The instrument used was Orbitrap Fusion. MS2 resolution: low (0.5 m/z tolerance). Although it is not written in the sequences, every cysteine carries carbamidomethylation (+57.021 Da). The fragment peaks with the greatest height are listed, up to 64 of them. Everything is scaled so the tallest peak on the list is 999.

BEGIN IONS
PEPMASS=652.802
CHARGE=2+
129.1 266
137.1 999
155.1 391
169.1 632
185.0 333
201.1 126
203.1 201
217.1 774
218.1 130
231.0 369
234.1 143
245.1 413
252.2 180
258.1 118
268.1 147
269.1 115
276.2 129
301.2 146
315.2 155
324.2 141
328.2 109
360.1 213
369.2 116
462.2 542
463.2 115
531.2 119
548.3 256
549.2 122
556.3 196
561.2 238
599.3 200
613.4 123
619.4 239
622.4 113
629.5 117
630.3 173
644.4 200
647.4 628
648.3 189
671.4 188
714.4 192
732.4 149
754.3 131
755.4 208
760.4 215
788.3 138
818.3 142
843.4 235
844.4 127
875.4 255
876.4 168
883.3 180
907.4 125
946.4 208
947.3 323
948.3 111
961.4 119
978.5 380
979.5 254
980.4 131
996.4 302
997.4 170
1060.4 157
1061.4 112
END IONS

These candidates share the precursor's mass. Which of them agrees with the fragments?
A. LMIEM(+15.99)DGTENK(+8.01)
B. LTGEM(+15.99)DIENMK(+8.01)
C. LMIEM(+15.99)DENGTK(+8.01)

A.

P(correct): 0.99
Annotated peaks: y1+ at 155.1, y5+ at 556.3, y6+ at 671.4, y7+ at 818.3, y8+ at 947.3, y9+ at 1060.4, b2+ at 245.1, b8+ at 907.4, y1-H2O+ at 137.1, y2-NH3+ at 252.2, b7-H2O+ at 788.3, a2+ at 217.1, y8+ 13C at 948.3, y9+ 13C at 1061.4